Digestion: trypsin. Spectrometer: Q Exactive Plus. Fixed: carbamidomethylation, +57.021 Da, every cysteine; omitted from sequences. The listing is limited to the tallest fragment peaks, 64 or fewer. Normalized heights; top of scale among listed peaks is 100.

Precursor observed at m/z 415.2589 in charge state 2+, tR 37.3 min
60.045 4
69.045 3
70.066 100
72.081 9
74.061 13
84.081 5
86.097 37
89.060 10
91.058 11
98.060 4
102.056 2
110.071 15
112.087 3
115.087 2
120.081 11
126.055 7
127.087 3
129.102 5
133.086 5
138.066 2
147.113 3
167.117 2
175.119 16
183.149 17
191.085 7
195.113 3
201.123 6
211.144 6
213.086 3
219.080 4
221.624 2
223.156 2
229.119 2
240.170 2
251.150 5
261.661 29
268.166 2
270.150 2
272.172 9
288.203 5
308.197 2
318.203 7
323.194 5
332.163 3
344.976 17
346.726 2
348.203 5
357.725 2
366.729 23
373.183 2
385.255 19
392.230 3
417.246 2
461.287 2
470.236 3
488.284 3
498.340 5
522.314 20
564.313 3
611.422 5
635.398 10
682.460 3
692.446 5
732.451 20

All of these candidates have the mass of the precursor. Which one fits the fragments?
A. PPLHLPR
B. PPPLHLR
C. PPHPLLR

Choice A (PPLHLPR). Looking at matched b and y ions, we get 11 for A, 7 for B and 8 for C.

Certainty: 0.90
What each peak is:
* 70.066 = imm P
* 86.097 = imm L/I
* 110.071 = imm H
* 112.087 = imm R-NH3
* 167.117 = a2
* 175.119 = y1
* 183.149 = PL-CO internal
* 195.113 = b2
* 211.144 = PL internal
* 223.156 = LH-CO internal
* 251.150 = LH internal
* 261.661 = y4++
* 272.172 = y2
* 308.197 = b3
* 318.203 = y5++
* 348.203 = PLH internal
* 366.729 = y6++
* 385.255 = y3
* 461.287 = PLHL internal
* 522.314 = y4
* 635.398 = y5
* 732.451 = y6